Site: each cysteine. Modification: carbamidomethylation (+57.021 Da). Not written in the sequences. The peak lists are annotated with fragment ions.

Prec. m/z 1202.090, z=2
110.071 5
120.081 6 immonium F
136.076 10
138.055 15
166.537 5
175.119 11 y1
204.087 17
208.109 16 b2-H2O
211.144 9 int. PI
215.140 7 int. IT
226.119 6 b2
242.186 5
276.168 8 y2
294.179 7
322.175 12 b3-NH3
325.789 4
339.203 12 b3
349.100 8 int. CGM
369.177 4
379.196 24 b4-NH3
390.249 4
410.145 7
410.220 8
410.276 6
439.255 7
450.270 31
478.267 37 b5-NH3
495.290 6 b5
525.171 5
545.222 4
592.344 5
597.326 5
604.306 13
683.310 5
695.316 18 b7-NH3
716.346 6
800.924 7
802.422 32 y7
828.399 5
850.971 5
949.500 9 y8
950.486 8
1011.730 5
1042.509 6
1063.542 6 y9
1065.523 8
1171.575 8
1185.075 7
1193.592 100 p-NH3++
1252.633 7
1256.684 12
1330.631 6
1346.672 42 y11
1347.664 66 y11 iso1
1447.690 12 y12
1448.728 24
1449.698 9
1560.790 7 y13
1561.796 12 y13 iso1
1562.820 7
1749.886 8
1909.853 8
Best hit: QPIGVCGMITPWNFPNAMITR
P(correct): 99%
Modified residues: only the fixed ones
Monoisotopic mass: 2402.1697 Da
Explained intensity: 60%
Backbone bonds with an ion: 11 of 20
Observed mass: 2402.165 Da
Order not fixed by the main ion series: Q1-P2, G4-V5, C6-M8, P11-W12, P15-I19

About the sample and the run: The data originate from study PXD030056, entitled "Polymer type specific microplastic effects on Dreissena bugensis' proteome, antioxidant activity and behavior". organism=Dreissena rostriformis bugensis. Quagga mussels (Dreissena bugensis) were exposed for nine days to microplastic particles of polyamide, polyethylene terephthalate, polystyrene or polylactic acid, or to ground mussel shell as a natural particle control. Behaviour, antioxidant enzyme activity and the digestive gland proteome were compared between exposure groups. Sample conditions: material: digestive gland. Proteins were digested with trypsin. Measurements were performed with Q Exactive HF-X as the instrument.